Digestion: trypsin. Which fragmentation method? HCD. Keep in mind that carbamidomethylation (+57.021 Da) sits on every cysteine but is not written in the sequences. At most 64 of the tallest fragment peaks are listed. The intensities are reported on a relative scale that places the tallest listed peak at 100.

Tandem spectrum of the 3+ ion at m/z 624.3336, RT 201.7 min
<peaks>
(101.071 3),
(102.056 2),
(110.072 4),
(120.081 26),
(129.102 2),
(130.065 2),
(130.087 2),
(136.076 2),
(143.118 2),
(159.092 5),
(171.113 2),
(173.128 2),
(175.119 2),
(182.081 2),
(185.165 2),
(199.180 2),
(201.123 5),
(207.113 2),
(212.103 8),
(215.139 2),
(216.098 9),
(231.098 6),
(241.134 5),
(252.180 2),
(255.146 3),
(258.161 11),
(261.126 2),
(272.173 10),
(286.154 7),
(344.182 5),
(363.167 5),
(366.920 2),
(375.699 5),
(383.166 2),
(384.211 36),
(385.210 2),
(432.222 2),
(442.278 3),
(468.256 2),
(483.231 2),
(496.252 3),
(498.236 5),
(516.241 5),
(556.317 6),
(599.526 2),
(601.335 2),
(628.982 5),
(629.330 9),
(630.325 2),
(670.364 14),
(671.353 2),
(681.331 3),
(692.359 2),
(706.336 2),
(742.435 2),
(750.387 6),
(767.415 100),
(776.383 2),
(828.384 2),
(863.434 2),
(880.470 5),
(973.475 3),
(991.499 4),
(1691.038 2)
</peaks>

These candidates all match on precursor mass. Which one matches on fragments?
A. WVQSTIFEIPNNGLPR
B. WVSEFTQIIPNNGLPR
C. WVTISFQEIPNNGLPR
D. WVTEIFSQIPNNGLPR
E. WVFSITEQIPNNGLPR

D. Per candidate, the matched b and y ions number 9 for A, 9 for B, 9 for C, 12 for D and 10 for E.

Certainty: high
Peak labels:
imm Q: 101.071
imm E: 102.056
imm F: 120.081
internal GL-CO: 143.118
imm W: 159.092
internal GL: 171.113
internal VT-CO: 173.128
y1: 175.119
internal VT: 201.123
internal PN: 212.103
internal SQ: 216.098
internal TE: 231.098
y2-NH3: 255.146
a2: 258.161
y2: 272.173
b2: 286.154
internal TEI: 344.182
internal FSQ: 363.167
y7-NH3²⁺: 375.699
internal PNNG: 383.166
y7²⁺: 384.211
y4: 442.278
internal PNNGL: 496.252
b4-H2O: 498.236
b4: 516.241
y5: 556.317
a5: 601.335
b5: 629.330
y6: 670.364
y7-NH3: 750.387
y7: 767.415
b7: 863.434
b8-H2O: 973.475
b8: 991.499